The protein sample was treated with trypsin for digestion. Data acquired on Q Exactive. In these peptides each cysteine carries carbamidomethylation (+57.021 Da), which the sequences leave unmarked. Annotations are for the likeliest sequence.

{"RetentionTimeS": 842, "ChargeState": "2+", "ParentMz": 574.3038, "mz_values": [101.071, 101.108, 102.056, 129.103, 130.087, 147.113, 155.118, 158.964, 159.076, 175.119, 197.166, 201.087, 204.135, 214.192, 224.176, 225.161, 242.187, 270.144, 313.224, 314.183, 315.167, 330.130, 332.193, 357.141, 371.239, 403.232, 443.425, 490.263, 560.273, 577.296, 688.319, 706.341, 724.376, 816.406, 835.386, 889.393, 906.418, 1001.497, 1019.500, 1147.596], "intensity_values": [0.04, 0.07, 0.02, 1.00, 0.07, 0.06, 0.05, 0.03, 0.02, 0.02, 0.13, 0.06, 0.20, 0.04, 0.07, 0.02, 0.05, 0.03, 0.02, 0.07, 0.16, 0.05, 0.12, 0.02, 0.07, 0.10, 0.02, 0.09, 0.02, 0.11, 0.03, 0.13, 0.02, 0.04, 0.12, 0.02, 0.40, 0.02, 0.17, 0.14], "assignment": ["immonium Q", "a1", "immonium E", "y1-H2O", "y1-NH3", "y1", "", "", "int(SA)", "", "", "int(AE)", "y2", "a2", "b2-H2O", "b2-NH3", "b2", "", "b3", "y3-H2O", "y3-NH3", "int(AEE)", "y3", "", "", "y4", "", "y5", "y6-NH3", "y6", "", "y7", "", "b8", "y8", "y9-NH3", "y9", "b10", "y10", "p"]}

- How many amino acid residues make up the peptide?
  A total of 11 residues.

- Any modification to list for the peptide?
  None.

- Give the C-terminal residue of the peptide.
  Lysine, written K.

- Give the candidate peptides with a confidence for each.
  1. KLAEESSAQGK, probability 98%

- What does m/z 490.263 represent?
  What appears at m/z 490.263 is y5, namely the last 5 residues (SAQGK), charge 1+.

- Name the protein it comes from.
  HAMP domain-containing protein (FUT82_10270, A0AAE6IUF3, Treponema phagedenis), residues 553 to 563; the same sequence is also encoded elsewhere (other genes: 13).

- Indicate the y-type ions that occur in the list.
  y1, y2, y3, y4, y5, y6, y7, y8, y9 and y10.